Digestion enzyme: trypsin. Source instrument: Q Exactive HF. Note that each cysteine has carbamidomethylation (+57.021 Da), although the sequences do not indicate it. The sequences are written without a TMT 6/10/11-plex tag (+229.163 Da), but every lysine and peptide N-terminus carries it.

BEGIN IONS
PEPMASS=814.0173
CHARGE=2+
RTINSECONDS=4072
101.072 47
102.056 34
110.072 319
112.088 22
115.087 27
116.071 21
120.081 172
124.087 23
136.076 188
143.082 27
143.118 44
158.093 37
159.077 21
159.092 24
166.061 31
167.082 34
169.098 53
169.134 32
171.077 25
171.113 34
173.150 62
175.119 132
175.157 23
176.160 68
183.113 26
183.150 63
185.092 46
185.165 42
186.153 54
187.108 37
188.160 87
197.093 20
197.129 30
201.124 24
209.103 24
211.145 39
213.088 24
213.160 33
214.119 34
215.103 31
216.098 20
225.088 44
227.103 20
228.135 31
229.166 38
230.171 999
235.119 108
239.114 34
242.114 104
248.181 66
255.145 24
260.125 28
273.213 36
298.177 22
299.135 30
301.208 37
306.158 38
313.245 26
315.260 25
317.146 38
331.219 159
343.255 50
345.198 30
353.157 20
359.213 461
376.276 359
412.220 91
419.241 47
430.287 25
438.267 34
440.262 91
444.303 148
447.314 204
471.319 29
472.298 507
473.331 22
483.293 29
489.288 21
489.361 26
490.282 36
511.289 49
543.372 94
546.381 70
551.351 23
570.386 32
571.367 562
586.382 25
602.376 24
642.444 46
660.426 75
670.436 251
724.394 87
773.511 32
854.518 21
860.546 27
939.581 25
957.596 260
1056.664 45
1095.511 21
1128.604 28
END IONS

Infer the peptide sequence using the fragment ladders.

The uncharged mass of the precursor at m/z 814.0173 (2+) is 1626.020 Da.

Stepping through the y ions from the C-terminus, beginning from water plus a proton (19.018):
y1 376.276: +357.258 = K(+229.16)
y2 447.314: +71.038 = A
y3 546.381: +99.067 = V
y4 660.426: +114.045 = N
y5 773.511: +113.085 = L/I
y6 860.546: +87.035 = S
y7 957.596: +97.050 = P
y8 1056.664: +99.068 = V
MH+ exceeds the last y ion by 570.36, corresponding to a stretch of undetermined residues

The b-ion series, read from the N-terminus, with a start of 1.007 (one proton):
b1 359.213: +358.206 = E with the terminal +229.16
b2 472.298: +113.085 = L/I
b3 571.367: +99.069 = V
b4 670.436: +99.069 = V
b6 854.518: +184.082 = a gap consistent with P + S

The match is the peptide EIVVPSLNVAK. Its calculated mass is 1626.012 Da. Caveat: nothing in these steps tells L from I.

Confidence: 0.99
Annotated peaks: 376.276: y1; 447.314: y2; 546.381: y3; 660.426: y4; 773.511: y5; 860.546: y6; 957.596: y7; 1056.664: y8; 359.213: b1; 472.298: b2; 571.367: b3; 670.436: b4; 854.518: b6; 430.287: y2-NH3; 939.581: y7-H2O; 331.219: a1; 444.303: a2; 543.372: a3; 642.444: a4; 143.118: internal VA-CO; 167.082: internal PS-H2O; 169.134: internal VP-CO; 171.113: internal VA; 183.113: internal SL-H2O; 185.092: internal PS; 185.165: internal IV-CO; 197.129: internal VP; 201.124: internal SL; 213.160: internal IV; 214.119: internal NV; 228.135: internal LN; 298.177: internal PSL; 412.220: internal PSLN; 511.289: internal PSLNV; 102.056: imm E; 230.171: whole tag